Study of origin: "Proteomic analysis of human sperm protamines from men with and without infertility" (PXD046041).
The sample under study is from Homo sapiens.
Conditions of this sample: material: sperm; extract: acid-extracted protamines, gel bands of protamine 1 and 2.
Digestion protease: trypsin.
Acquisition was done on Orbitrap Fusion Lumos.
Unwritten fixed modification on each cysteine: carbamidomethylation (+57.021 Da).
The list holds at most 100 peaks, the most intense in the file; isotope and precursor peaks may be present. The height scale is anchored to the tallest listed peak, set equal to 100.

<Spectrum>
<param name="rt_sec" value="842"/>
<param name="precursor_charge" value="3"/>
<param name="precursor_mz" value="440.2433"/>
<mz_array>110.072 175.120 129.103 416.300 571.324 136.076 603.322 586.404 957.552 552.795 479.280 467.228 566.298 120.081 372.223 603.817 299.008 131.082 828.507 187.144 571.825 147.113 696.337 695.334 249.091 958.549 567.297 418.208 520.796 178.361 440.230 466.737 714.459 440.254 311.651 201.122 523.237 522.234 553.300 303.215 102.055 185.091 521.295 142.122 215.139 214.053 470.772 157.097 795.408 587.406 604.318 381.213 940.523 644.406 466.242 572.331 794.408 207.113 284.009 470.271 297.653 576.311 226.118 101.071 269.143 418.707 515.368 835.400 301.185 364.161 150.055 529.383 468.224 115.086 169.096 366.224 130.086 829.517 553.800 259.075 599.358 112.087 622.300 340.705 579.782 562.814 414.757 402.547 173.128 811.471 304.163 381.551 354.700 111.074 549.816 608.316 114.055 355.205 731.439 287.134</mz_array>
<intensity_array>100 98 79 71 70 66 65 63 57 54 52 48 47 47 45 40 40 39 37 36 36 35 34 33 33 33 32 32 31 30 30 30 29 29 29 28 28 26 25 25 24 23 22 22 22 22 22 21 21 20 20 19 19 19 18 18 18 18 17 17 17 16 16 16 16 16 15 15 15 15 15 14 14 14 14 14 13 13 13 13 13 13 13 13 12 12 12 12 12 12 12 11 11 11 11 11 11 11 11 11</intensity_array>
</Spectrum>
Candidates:
- ITM[+15.9949]ENQGILKR, 99%
Formula: C55H99N17O18S
Theoretical neutral mass: 1317.7075 Da
Precursor error: +0.5 ppm
Intensity explained: 39%
Backbone bonds with an ion: 10 of 10
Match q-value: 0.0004
Protein: Sperm axonemal maintenance protein CFAP97D1 (CFAP97D1, B2RV13)
Location: 118-128
Neutral mass: 1317.708 Da
Order not shown by the fragments: none
Annotated peaks: 175.120: y1+ | 416.300: y3+ | 571.324: y10-CH4SO++ | 603.322: y10++ | 586.404: y5+ | 957.552: y8+ | 552.795: y9++ | 479.280: y8++ | 828.507: y7+ | 187.144: a2+ | 571.825: y10-CH4SO++ isotope | 958.549: y8+ isotope | 520.796: y9-CH4SO++ | 714.459: y6+ | 553.300: y9++ isotope | 303.215: y2+ | 102.055: immonium E | 521.295: y9-CH4SO++ isotope | 215.139: b2+ | 470.772: y8-NH3++ | 587.406: y5+ isotope | 940.523: y8-NH3+ | 572.331: y10-CH4SO++ 2nd isotope | 470.271: y8-H2O++ | 101.071: immonium Q | 529.383: y4+ | 829.517: y7+ isotope | 553.800: y9++ 2nd isotope | 112.087: immonium R-NH3 | 414.757: y7++ | 402.547: y10+++ | 811.471: y7-NH3+